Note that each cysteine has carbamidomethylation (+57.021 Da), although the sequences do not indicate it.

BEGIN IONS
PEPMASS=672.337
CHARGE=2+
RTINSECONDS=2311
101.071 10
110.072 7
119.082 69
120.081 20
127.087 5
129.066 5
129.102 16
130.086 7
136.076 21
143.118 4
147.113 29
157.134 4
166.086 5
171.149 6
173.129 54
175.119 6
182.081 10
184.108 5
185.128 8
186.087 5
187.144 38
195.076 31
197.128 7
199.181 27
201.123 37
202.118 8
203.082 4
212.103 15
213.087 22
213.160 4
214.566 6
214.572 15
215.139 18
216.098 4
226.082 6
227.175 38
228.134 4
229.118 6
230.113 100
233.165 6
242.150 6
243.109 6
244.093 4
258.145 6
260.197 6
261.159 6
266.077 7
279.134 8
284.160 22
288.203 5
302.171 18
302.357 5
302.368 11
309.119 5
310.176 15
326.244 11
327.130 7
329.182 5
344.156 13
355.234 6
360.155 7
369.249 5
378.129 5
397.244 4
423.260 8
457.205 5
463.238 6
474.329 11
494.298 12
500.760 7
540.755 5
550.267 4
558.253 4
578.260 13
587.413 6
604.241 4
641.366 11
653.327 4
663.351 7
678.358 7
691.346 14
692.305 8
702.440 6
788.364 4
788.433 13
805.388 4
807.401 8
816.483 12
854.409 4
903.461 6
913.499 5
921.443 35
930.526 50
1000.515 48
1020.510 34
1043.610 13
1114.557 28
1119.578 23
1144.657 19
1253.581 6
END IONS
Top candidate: TQNPDFFALYK
Est. probability: 0.99
Modified residues: none
Share of listed intensity explained: 34%
Bond coverage: 9 of 10
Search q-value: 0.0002
From protein: Protein HflC (hflC, A0A2S6FBK2)
Taxon: Legionella pneumophila
Neutral mass: 1342.659 Da
Stretches of unproven order: T1-Q2
Fragment annotation:
230.11 b2
1000.52 y8
147.11 y1
1114.56 y9
213.09 b2-NH3
136.08 imm(Y)
120.08 imm(F)
129.10 y1-H2O
310.18 y2
212.10 b2-H2O
691.35 int. PDFFAL
344.16 b3
788.43 y6
578.26 int. PDFFA
494.30 y4
641.37 y5
101.07 imm(Q)
423.26 y3
202.12 a2
327.13 b3-NH3
500.76 y8(2+)
130.09 y1-NH3
360.16 int. PDF
903.46 y7

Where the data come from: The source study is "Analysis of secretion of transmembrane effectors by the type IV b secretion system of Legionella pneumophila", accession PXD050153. In terms of species, the sample is from Legionella pneumophila. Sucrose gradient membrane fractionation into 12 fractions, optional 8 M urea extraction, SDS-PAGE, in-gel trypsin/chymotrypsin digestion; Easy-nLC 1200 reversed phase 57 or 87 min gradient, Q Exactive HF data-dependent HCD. Protein cleavage by trypsin. The experiment used HCD for fragmentation.